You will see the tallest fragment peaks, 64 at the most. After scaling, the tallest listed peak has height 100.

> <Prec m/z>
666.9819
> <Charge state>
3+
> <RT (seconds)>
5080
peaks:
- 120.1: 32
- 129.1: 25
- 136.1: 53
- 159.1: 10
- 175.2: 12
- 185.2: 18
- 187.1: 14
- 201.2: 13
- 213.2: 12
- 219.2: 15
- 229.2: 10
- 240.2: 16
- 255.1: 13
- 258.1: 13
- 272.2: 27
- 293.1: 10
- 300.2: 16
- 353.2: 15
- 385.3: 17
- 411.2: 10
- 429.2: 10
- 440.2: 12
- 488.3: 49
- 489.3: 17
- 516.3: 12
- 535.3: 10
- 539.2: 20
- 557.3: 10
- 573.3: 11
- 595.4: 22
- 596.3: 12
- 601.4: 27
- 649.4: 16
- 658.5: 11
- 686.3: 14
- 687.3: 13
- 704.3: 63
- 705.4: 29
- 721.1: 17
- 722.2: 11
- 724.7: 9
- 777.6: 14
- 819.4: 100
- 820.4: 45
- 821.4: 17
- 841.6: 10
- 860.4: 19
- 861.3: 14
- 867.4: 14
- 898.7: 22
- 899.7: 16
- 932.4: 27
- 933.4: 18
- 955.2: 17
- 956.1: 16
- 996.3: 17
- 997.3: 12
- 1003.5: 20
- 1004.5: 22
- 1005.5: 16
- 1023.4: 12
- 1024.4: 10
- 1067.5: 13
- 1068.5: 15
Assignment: EQLGEFYEALDCLCIPR (firm, 99%)
Mods: none | Explained intensity: 54% | Bond coverage: 11 of 16 | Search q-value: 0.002 | Source protein: Alpha-1-acid glycoprotein 2 (ORM2, P19652) | Organism: Homo sapiens | Precursor neutral mass: 1997.924 Da
Matched peaks: 120.1 imm(F), 136.1 imm(Y), 175.2 y1, 240.2 b2-H2O, 255.1 y2-NH3, 258.1 b2, 272.2 y2, 385.3 y3, 411.2 b4-NH3, 488.3 y4, 489.3 y4 iso1, 539.2 b5-H2O, 557.3 b5, 601.4 y5, 686.3 b6-H2O or y6-H2O, 704.3 y6 or b6, 819.4 y7, 820.4 y7 iso1, 867.4 b7, 932.4 y8, 933.4 y8 iso1, 996.3 b8, 997.3 b8 iso1, 1003.5 y9, 1067.5 b9

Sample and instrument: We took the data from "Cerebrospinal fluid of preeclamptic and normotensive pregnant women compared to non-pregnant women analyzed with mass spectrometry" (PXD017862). The analysed material came from Homo sapiens. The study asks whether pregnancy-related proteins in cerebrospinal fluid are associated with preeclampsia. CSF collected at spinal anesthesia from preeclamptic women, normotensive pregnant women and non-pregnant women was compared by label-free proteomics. Sample details: material: cerebrospinal fluid; clinical group: non-pregnant. The enzyme used for digestion was trypsin. MS instrument: Orbitrap Fusion Lumos | fragmentation: HCD. Low-resolution MS/MS; allow 0.5 m/z on fragment masses.